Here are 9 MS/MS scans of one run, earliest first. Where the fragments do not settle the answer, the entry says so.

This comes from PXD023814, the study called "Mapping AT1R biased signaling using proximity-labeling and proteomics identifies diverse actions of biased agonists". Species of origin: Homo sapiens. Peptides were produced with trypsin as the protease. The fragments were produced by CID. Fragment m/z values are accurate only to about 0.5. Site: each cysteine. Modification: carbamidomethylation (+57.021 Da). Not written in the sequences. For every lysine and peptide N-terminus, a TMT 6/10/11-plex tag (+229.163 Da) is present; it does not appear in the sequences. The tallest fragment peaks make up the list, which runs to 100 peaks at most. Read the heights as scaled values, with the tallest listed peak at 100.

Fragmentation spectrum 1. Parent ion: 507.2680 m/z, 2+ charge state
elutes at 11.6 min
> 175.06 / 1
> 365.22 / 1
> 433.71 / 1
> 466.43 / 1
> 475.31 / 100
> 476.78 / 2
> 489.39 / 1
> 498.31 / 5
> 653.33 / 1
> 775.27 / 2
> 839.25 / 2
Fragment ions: no ion series assigned
Matches: not identified

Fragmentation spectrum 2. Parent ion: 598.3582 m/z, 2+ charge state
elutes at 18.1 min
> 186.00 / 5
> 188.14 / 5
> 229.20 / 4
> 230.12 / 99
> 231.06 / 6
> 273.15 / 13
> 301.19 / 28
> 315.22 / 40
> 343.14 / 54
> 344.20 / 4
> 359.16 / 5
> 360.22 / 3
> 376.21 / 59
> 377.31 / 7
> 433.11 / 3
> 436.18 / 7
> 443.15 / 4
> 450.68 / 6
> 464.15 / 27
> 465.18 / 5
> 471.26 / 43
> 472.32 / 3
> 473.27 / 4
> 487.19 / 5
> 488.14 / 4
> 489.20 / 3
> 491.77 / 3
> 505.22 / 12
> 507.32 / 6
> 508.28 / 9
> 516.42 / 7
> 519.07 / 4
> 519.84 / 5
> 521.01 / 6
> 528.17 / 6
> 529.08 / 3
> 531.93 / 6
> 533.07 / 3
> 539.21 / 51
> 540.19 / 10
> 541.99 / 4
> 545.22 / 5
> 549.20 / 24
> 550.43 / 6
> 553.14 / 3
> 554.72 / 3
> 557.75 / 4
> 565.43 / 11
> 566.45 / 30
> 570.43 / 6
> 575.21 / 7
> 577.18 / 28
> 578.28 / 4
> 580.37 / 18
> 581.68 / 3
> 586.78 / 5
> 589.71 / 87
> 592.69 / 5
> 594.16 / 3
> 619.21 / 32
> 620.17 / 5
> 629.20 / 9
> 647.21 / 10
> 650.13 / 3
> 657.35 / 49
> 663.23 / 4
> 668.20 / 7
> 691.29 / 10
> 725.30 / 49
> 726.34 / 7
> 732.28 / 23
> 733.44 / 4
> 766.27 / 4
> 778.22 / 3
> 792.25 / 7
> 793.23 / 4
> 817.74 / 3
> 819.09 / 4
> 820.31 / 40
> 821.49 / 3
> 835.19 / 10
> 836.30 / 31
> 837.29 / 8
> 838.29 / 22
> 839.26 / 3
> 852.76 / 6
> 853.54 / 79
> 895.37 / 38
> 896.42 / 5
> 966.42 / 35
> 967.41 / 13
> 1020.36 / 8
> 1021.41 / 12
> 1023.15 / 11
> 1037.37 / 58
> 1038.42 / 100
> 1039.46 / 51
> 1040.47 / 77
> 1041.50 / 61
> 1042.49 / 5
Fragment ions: no ion series assigned
Matches: no peptide assigned

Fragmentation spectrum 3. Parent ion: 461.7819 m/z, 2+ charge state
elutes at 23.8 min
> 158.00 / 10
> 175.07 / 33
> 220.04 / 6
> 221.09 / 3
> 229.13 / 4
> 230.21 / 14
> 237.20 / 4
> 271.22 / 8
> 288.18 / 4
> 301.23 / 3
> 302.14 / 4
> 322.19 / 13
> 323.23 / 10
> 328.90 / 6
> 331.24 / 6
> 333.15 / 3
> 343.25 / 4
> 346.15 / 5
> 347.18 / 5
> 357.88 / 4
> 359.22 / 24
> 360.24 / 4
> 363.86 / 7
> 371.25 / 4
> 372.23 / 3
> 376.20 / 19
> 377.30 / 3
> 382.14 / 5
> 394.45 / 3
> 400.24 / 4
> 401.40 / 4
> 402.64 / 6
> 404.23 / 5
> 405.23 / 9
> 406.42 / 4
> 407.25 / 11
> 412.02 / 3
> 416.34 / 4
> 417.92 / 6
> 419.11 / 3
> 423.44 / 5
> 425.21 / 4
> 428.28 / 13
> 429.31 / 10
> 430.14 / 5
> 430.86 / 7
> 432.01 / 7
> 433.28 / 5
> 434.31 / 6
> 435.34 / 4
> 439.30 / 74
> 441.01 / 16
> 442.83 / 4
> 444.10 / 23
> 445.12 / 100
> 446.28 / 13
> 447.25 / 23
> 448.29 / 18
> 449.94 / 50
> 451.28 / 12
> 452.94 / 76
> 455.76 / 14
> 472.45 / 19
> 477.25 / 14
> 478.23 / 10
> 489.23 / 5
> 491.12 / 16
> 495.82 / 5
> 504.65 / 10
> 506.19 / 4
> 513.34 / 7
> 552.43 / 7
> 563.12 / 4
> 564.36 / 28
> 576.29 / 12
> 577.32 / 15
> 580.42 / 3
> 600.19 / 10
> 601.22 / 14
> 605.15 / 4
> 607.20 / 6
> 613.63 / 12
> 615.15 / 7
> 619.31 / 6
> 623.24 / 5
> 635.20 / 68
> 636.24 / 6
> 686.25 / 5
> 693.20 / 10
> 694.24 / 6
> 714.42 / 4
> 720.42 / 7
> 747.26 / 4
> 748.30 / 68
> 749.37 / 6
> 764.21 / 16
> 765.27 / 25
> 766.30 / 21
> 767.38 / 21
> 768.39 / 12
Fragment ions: no ion series assigned
Matches: none found

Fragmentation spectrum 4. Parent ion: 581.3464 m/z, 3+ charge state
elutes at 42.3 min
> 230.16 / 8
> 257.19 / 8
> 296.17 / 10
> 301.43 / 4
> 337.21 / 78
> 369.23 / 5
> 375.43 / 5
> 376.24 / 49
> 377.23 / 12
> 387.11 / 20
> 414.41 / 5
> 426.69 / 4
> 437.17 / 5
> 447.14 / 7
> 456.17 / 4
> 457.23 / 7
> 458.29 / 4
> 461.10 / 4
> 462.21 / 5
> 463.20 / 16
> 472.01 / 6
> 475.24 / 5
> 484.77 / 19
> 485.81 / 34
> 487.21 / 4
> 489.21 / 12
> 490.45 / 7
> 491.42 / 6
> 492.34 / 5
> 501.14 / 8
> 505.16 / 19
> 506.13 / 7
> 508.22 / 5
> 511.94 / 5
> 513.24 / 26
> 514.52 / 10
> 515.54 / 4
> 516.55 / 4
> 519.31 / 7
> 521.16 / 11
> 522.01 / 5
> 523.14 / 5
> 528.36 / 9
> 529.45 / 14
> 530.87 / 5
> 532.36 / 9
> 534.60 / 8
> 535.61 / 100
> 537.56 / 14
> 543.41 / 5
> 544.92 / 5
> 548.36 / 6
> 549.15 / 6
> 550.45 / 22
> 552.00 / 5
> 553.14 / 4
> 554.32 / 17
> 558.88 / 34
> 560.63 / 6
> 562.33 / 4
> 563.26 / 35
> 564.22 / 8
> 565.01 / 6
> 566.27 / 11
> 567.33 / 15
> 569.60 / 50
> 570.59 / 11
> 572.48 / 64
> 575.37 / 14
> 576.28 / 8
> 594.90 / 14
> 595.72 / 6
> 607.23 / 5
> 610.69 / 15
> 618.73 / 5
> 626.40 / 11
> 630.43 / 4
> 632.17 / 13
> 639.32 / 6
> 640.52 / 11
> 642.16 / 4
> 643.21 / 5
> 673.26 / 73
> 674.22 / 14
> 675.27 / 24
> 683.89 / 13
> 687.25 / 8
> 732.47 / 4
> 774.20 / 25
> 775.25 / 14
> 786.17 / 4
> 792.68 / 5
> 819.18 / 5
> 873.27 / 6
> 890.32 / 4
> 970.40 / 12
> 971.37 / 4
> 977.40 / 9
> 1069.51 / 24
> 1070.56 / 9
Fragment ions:
376.24,y1 +K
505.16,y2 +E
673.26,y4 +PA
337.21,y4^2
484.77,y7^2 +PVV
566.27,y8^2 +Y
594.90,y9^2 +G
457.23,b2 +VQ
554.32,b3 +P
774.20,b5 +GY
970.40,b7 +PV
485.81,b7^2
1069.51,b8 +V
535.61,b8^2
683.89,b11^2 +PAE
487.21,y2-H2O
377.23,y1 M+1
506.13,y2 M+1
674.22,y4 M+1
775.25,b5 M+1
971.37,b7 M+1
1070.56,b8 M+1
Matches:
1. VQPGYPVVPAEK (0.95)
Error: -0.4 ppm | Backbone bonds with an ion: 8 of 11

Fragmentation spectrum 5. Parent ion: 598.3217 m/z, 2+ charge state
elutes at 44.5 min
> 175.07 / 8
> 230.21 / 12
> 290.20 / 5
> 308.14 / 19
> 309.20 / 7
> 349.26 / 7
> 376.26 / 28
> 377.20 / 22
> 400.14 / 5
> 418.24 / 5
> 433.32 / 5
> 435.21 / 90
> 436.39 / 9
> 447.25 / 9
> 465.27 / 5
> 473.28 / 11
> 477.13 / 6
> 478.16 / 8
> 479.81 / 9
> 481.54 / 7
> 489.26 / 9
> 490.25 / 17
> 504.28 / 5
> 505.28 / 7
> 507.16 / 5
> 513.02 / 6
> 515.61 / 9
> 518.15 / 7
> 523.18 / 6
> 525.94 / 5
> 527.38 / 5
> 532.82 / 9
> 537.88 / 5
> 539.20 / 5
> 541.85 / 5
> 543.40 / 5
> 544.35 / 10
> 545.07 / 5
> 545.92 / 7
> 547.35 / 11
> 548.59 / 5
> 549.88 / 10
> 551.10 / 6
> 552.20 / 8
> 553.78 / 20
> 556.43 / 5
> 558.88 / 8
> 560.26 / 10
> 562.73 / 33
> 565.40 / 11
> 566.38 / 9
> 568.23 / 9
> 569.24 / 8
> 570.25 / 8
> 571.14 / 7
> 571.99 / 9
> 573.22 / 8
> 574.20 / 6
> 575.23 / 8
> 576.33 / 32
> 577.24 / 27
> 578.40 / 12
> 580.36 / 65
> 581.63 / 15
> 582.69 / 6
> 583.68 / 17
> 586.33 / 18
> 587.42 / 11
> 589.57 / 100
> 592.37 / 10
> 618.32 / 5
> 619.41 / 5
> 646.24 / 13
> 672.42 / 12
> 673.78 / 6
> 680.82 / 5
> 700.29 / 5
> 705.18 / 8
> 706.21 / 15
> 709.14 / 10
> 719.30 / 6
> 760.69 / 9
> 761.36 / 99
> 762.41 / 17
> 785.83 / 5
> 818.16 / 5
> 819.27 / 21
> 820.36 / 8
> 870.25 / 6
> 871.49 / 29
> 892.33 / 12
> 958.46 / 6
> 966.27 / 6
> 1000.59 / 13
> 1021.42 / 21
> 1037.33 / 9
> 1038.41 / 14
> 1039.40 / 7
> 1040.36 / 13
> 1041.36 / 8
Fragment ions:
175.07,y1 +R
435.21,y3 +ME
706.21,y6 +GVD
819.27,y7 +L
377.20,b1 +F
490.25,b2 +L
547.35,b3 +G
646.24,b4 +V
761.36,b5 +D
892.33,b6 +M
1021.42,b7 +E
349.26,a1
618.32,a4
589.57,p-H2O^2
436.39,y3 M+1
762.41,b5 M+1
820.36,y7 M+1
Matches:
1. FLGVDMER (0.80)
2. none of these (0.20)

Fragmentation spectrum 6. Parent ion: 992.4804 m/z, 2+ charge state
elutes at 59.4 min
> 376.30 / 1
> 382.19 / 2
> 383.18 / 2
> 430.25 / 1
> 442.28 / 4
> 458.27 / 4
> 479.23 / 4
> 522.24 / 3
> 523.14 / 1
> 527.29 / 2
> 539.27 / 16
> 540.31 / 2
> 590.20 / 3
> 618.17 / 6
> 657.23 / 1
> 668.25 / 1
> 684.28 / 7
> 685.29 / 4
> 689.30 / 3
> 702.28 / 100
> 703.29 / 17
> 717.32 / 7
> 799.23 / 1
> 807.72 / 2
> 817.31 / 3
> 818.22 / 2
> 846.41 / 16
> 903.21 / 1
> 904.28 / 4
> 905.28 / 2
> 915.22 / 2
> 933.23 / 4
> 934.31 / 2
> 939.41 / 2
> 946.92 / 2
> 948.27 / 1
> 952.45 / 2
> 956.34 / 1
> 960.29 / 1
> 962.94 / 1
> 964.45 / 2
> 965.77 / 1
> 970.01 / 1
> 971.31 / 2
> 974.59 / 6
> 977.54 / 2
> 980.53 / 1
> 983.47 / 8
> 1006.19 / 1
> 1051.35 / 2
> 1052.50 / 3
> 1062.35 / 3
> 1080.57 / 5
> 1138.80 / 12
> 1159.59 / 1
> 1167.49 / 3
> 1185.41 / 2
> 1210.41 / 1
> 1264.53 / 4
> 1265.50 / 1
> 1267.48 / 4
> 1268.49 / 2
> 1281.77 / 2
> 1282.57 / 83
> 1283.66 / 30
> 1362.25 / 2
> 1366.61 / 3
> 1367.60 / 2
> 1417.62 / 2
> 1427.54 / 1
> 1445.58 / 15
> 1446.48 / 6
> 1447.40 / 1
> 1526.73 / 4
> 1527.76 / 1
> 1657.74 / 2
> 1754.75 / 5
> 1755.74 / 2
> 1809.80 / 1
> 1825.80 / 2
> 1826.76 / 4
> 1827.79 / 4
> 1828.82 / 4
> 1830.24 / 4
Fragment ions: no ion series assigned
Matches: no reliable match

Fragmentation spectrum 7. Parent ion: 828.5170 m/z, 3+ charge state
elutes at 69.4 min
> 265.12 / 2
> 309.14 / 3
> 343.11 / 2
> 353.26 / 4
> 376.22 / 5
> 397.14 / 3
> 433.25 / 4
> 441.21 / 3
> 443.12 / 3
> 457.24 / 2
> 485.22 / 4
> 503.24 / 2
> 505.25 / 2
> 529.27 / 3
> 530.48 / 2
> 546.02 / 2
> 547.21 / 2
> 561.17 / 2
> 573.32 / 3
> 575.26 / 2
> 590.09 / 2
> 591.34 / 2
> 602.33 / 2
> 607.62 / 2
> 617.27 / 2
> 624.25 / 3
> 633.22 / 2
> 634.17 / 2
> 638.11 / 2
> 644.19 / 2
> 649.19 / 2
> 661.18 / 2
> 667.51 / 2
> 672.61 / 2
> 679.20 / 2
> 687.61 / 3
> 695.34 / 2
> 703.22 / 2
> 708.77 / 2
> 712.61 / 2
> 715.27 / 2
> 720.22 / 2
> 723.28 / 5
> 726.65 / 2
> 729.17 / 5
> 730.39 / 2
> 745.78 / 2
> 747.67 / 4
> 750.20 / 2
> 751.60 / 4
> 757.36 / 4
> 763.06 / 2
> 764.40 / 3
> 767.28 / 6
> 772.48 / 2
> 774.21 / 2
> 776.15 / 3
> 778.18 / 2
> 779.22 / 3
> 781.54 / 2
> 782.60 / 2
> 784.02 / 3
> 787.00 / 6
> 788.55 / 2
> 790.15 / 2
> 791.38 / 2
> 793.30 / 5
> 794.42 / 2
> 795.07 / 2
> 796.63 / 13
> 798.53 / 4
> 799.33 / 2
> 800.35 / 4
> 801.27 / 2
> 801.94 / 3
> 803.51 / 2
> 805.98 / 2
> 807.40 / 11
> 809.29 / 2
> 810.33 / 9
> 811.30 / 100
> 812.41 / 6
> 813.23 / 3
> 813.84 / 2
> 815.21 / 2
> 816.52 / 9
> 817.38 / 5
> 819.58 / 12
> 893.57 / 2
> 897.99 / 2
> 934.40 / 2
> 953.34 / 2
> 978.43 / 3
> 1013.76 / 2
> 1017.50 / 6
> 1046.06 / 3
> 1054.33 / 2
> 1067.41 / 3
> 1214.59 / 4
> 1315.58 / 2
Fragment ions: no ion series assigned
Matches: not identified

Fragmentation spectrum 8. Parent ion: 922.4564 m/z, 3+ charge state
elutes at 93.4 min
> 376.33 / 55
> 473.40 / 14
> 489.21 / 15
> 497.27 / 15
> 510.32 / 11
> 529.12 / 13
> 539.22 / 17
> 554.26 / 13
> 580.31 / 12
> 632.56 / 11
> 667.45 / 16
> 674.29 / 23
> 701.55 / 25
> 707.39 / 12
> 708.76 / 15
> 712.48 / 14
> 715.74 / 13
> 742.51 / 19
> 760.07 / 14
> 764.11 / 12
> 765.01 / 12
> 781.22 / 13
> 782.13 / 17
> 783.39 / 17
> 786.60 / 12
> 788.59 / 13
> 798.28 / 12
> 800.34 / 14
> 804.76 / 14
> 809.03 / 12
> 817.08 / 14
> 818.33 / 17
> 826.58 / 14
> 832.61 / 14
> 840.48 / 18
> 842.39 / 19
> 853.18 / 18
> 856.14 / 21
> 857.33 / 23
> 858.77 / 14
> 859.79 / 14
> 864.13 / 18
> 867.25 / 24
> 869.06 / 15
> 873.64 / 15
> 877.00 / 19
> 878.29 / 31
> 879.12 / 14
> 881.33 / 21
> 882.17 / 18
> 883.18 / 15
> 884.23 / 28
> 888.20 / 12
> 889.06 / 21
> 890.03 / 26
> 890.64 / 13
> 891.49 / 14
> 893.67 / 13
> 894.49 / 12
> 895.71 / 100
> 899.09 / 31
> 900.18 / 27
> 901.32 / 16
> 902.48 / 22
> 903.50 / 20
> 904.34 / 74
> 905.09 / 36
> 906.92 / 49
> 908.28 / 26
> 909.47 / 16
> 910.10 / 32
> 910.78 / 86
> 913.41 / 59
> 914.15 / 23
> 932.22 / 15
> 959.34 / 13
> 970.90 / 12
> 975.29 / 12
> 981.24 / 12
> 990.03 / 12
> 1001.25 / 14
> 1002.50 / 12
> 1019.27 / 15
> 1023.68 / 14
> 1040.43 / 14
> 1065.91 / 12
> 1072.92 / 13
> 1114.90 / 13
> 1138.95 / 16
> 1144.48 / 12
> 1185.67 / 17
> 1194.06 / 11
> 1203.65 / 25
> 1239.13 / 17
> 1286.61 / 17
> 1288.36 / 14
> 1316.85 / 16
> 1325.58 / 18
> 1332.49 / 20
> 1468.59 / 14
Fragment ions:
539.22,y4
781.22,y6 +NQ
1286.61,y10
674.29,b4
1203.65,b9
1332.49,b10 +E
1239.13,b19^2
782.13,y12^2 or b12-H2O^2
1185.67,y9 or b9-H2O
Matches:
1. TETIEESLAEFTEQFNQLHNR (0.50)
2. none of these (0.50)

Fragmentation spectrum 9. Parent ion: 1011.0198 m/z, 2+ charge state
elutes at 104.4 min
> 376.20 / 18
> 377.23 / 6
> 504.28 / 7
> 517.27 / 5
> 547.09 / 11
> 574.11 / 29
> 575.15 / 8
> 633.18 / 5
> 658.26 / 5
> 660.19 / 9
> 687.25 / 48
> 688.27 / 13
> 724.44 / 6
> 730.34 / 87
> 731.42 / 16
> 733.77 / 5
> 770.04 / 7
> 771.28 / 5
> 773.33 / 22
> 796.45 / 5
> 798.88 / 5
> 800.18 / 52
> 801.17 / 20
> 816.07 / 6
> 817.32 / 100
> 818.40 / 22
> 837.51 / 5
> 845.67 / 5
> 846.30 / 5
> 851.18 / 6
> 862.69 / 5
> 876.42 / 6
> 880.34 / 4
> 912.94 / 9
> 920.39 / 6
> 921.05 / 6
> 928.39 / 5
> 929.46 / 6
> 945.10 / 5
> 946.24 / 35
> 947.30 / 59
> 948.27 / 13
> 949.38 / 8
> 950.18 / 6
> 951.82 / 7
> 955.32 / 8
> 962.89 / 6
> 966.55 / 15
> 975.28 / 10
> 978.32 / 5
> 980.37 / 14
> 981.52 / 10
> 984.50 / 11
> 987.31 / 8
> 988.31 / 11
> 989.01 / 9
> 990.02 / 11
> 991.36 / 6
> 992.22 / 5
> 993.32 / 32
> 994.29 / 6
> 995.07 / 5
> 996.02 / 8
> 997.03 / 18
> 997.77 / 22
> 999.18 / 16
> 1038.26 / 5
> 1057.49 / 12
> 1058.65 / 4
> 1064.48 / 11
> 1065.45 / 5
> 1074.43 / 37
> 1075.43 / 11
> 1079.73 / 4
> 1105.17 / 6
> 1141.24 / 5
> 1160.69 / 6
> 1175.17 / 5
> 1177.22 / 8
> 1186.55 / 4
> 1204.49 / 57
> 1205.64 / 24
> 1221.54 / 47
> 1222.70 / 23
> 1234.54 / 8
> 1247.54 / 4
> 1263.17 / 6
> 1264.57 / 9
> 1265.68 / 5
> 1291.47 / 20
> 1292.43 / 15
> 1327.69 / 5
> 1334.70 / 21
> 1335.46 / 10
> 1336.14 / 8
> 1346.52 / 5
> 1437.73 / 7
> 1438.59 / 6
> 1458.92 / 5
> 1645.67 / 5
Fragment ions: no ion series assigned
Matches: unidentified